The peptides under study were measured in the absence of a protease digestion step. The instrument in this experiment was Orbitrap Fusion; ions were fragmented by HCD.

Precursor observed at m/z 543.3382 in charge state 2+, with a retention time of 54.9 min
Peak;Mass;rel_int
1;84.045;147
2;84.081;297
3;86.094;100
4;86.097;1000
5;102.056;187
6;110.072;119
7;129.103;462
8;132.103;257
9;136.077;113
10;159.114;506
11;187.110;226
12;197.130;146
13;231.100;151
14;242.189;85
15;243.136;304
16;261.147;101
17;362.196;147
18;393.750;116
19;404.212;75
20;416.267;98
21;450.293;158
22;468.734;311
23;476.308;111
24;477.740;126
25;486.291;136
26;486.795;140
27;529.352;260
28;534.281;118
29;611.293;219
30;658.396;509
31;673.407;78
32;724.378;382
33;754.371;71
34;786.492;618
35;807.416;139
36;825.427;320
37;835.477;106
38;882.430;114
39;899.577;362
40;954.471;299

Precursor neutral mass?
In daltons, 1084.662, from (m/z − 1.00728) × 2.

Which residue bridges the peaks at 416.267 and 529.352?
The gap is 113.085, which matches leucine or isoleucine (L/I), residue mass 113.084.

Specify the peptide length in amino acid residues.
Residue count: 9.

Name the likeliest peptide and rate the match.
SVIKELRQL, confident, 99%

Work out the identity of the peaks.
84.05 is immonium E-H2O; 84.08 is immonium K-NH3; 86.10 is immonium L/I; 102.06 is immonium E; 132.10 is y1; 159.11 is a2; 187.11 is b2; 242.19 is internal-IK; 243.14 is y2-NH3; 393.75 is y6++; 416.27 is y3; 450.29 is y7++; 529.35 is y4; 658.40 is y5; 786.49 is y6; 899.58 is y7
Probably mixed in: KM[Oxidation]TAYITEL [z=2] - 261.15 is y2; 362.20 is y3; 611.29 is b5; 724.38 is b6; 825.43 is b7; 954.47 is b8